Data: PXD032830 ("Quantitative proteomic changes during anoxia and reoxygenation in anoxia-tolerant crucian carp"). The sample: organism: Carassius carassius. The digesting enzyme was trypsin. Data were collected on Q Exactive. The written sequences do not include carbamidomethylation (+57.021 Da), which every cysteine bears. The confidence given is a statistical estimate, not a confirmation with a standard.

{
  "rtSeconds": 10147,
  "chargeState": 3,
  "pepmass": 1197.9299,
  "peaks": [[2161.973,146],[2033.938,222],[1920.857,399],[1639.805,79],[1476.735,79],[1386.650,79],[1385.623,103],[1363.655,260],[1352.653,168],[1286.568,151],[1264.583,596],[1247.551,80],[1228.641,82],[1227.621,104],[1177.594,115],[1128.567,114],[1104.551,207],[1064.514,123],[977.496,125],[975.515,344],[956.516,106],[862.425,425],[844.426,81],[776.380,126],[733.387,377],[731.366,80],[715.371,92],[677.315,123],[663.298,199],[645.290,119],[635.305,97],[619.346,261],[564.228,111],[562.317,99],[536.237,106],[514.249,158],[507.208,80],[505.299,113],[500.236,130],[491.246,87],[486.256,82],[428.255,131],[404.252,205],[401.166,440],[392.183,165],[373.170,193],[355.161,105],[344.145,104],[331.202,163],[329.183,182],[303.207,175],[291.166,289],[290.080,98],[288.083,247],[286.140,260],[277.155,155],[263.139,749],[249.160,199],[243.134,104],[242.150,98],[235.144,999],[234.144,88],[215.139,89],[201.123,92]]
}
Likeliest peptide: VYIDDGLISLQVLEIGSDYLVCEIENGGTLGSK with a sodium ion in place of a proton (+21.982 Da); the site is not settled 0.90
Precursor neutral mass: 3590.768 Da
Peak assignments:
* 235.14 = a2
* 263.14 = b2
* 1264.58 = y12
* 401.17 = int(IDDG)
* 862.43 = y9
* 1920.86 = y18
* 733.39 = y8
* 975.52 = y10
* 291.17 = y3
* 619.35 = y7
* 1363.66 = y13
* 286.14 = int(DGL)
* 288.08 = int(DDG)
* 2033.94 = y19
* 1104.55 = y11
* 404.25 = y4
* 249.16 = int(YI-CO)
* 663.30 = b6
* 329.18 = int(SLQ)
* 392.18 = int(YID)
* 277.16 = int(YI)
* 776.38 = b7
* 645.29 = b6-H2O
* 505.30 = y5
* 243.13 = int(LE)
* 344.15 = int(IDD)
* 562.32 = y6
* 290.08 = int(CE)
* 242.15 = int(LQ)
* 635.31 = a6
* 201.12 = int(IS)
* 715.37 = y8-H2O
* 215.14 = int(TL)
* 234.14 = y2
* 491.25 = b4
* 844.43 = y9-H2O
* 507.21 = int(YIDD)
* 1247.55 = y12-NH3
* 1476.74 = y14
* 1639.81 = y15